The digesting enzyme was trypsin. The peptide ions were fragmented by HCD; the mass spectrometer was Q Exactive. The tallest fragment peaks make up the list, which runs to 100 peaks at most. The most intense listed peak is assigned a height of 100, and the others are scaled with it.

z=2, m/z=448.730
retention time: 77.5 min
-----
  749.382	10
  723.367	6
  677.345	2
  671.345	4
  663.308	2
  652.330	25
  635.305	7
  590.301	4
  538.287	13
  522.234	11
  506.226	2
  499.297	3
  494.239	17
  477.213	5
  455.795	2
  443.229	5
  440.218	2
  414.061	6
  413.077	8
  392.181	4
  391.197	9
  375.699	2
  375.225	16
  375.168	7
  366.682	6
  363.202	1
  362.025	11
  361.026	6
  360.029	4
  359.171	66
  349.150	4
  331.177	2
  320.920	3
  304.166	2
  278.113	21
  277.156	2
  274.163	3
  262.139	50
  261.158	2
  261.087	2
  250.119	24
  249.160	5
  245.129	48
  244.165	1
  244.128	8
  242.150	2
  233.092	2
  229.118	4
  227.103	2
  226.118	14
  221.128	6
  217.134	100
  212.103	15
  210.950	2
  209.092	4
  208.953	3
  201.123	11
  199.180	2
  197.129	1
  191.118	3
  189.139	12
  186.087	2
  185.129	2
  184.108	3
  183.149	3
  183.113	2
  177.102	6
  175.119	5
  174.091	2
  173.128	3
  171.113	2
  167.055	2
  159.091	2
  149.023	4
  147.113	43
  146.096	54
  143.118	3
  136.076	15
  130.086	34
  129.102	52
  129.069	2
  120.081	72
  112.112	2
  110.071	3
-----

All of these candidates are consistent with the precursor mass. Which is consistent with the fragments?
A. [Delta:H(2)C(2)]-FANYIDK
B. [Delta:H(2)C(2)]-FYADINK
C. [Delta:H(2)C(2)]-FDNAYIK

Option A. b and y ions with a match: 10 for A, 4 for B and 3 for C.

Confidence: 90%
Assignments: a2 = 217.134, F immonium = 120.081, b3 = 359.171, a1 = 146.096, y1-H2O = 129.102, y2 = 262.139, b2 = 245.129, y1 = 147.113, y1-NH3 = 130.086, y5 = 652.330, int(NY-CO) = 250.119, int(NY) = 278.113, a4 = 494.239, y3 = 375.225, Y immonium = 136.076, y4 = 538.287, int(ID-CO) = 201.123, b4 = 522.234, int(NYI) = 391.197, y2-H2O = 244.128, y5-NH3 = 635.305, y6 = 723.367, int(YI-CO) = 249.160, int(ID) = 229.118, int(ANY) = 349.150, int(YID) = 392.181, int(NYID) = 506.226, prec-NH3(2+) = 440.218, a3 = 331.177, int(AN) = 186.087, b1 = 174.091, int(YI) = 277.156